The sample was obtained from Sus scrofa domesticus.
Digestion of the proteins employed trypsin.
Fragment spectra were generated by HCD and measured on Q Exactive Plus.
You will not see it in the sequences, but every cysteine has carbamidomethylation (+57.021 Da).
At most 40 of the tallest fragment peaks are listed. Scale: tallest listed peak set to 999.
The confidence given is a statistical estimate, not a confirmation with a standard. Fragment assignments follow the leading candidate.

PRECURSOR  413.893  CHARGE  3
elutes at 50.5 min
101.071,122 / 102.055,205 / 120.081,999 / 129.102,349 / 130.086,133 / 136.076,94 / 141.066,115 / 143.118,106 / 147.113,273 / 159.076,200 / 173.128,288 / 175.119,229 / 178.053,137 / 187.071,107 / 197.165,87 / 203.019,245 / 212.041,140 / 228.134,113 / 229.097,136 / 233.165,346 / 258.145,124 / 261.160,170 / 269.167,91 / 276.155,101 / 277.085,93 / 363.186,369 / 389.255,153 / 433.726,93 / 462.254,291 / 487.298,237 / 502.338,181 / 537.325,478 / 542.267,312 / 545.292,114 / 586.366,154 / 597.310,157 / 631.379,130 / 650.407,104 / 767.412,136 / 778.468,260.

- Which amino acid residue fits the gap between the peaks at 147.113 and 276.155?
  The peaks are 129.042 apart, matching glutamate (E) with residue mass 129.043.

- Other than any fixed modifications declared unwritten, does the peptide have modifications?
  Reportable modification: yes; oxidation on M6.

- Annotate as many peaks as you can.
  147.11 (y1 +K); 276.16 (y2 +E); 363.19 (y3 +S); 462.25 (y4 +V); 389.26 (b3 +KLF); 502.34 (b4 +L); 631.38 (b5 +E); 129.10 (y1-H2O); 130.09 (y1-NH3); 258.15 (y2-H2O); 545.29 (y5-CH4SO); 102.06 (imm(E)); 120.08 (imm(F))

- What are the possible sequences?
  - KLFLEM(ox)VSEK, 99%

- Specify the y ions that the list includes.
  y1, y2, y3 and y4.

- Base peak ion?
  It is imm(F) at m/z 120.081: the immonium ion of phenylalanine.

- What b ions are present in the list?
  b3, b4 and b5.